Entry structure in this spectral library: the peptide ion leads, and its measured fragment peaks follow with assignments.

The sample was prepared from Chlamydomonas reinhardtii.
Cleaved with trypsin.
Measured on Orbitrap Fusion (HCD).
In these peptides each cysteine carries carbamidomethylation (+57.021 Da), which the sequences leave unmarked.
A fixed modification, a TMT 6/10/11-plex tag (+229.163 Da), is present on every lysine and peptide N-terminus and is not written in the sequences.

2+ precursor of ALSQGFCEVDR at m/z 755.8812
112.087 : 0.05 <immonium R-17>
120.081 : 0.11 <immonium F>
133.043 : 0.09 <immonium C(cam)>
141.103 : 0.06
158.093 : 0.08 <y1-17>
169.098 : 0.11
173.149 : 0.05
175.119 : 1.00 <y1>
186.153 : 0.04
230.171 : 0.51 <whole tag>
273.120 : 0.16 <y2-17>
273.213 : 0.25 <a1>
290.081 : 0.10 <internal CE>
290.146 : 0.06 <y2>
301.151 : 0.19
301.208 : 0.58 <b1>
343.705 : 0.04
372.188 : 0.08 <y3-17>
386.298 : 0.11 <a2>
389.152 : 0.04 <internal CEV>
389.216 : 0.21 <y3>
414.292 : 0.37 <b2>
417.237 : 0.04
501.324 : 0.23 <b3>
518.260 : 0.06 <y4>
544.331 : 0.06
601.390 : 0.07 <a4>
611.379 : 0.04 <b4-18>
615.368 : 0.11
629.384 : 0.27 <b4>
661.263 : 0.04 <y5-17>
678.286 : 0.07 <y5>
686.406 : 0.35 <b5>
710.377 : 0.16
723.398 : 0.06
734.873 : 0.05
740.876 : 0.05
746.409 : 0.06
746.879 : 0.23 <p-18^2+>
747.373 : 0.34 <p-17^2+>
803.429 : 0.06
805.480 : 0.13 <a6>
825.359 : 0.06 <y6>
832.467 : 0.04
833.475 : 0.42 <b6>
850.374 : 0.04
860.453 : 0.34
882.378 : 0.24 <y7>
902.505 : 0.06
957.515 : 0.04
965.515 : 0.07
993.517 : 0.16
1010.436 : 0.14 <y8>
1094.547 : 0.07 <a8>
1097.471 : 0.49 <y9>
1122.550 : 0.32 <b8>
1181.522 : 0.04
1210.556 : 0.36 <y10>
1221.612 : 0.08 <b9>
1281.596 : 0.19
1336.643 : 0.21 <b10>
1338.625 : 0.07
1353.629 : 0.29
1355.641 : 0.41
Match confidence: 99%

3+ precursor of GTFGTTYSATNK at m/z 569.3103
136.076 : 0.88 <immonium Y>
173.481 : 0.06
230.170 : 0.35 <whole tag>
233.093 : 0.09 <internal YS-18>
237.124 : 0.05
251.103 : 0.06 <internal YS>
322.701 : 0.07 <y4-18^2+>
330.271 : 0.05
334.140 : 0.11
338.186 : 0.09
365.710 : 0.05
366.216 : 0.05 <y5-18^2+>
374.713 : 0.06
376.276 : 0.45 <y1>
379.706 : 0.24
388.242 : 0.10 <b2>
388.711 : 0.29
423.814 : 0.09
447.241 : 0.09
447.315 : 0.05
451.792 : 0.06
473.303 : 0.07
473.324 : 0.08
490.320 : 0.66 <y2>
495.752 : 0.07
504.757 : 0.05
509.304 : 0.10
513.762 : 0.05
535.309 : 0.19 <b3>
547.285 : 0.19
563.349 : 0.05
573.827 : 0.07
574.341 : 0.10 <y3-17>
591.368 : 0.97 <y3>
592.332 : 0.34 <b4>
601.351 : 0.05
644.392 : 0.13 <y4-18>
649.354 : 0.08
662.407 : 0.38 <y4>
665.380 : 0.13 <a5>
671.428 : 0.07
675.367 : 0.29 <b5-18>
693.378 : 0.57 <b5>
731.423 : 0.22 <y5-18>
732.417 : 0.16 <y5-17>
749.438 : 0.53 <y5>
750.420 : 0.26
766.428 : 0.15 <a6>
773.977 : 0.07
774.454 : 0.13
774.960 : 0.21
775.456 : 0.33
776.420 : 0.69 <b6-18>
793.418 : 0.05
794.427 : 1.00 <b6>
859.405 : 0.05
894.494 : 0.05 <y6-18>
912.500 : 0.10 <y6>
913.491 : 0.05
929.493 : 0.07 <a7>
939.482 : 0.08 <b7-18>
957.492 : 0.19 <b7>
1026.514 : 0.15 <b8-18>
1044.522 : 0.11 <b8>
Match confidence: 99%